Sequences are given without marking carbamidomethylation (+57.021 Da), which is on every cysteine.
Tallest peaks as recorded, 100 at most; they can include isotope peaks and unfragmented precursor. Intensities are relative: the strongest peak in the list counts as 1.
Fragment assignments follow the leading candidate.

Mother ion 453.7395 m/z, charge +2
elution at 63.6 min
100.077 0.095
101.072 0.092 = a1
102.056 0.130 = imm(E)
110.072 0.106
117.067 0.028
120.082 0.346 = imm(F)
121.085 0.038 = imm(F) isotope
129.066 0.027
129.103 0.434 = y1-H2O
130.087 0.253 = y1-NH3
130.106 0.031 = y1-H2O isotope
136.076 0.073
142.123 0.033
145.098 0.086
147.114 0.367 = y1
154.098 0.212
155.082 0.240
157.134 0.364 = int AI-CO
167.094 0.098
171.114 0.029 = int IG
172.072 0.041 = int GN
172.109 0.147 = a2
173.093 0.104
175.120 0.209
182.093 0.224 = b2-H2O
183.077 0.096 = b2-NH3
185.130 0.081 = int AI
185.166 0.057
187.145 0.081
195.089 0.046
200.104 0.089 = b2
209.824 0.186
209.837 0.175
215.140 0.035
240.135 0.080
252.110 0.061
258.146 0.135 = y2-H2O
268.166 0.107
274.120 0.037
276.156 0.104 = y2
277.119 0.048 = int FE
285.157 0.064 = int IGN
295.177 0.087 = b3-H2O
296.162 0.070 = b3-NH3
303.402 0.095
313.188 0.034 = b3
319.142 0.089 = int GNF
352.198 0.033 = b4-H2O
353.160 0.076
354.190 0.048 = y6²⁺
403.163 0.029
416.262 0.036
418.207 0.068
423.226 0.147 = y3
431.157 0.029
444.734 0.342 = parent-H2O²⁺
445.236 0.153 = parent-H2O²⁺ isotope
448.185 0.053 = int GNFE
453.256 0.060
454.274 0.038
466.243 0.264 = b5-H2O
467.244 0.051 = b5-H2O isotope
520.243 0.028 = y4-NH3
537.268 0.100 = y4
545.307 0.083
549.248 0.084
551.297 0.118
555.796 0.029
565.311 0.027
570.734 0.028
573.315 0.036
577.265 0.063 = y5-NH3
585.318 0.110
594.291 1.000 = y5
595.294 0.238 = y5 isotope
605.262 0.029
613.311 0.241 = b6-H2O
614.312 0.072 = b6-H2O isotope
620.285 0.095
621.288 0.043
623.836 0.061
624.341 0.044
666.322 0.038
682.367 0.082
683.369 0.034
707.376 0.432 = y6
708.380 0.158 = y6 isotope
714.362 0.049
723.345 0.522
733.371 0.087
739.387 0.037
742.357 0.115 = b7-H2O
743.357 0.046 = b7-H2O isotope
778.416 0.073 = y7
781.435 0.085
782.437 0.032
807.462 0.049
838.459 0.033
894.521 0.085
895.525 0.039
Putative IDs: {"QAIGNFEK": "99%"}
Modifications: none
Molecular formula: C40H63N11O13
Error: +4.1 ppm
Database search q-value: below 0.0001
Protein match: Glycine N-methyltransferase (Gnmt, Q9VG42)
Species: Drosophila melanogaster

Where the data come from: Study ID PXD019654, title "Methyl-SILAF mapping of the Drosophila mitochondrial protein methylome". The sample under study is from Drosophila melanogaster. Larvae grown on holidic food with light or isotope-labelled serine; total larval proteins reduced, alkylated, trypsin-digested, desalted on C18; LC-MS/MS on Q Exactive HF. Proteolysis: trypsin. Acquired with HCD fragmentation.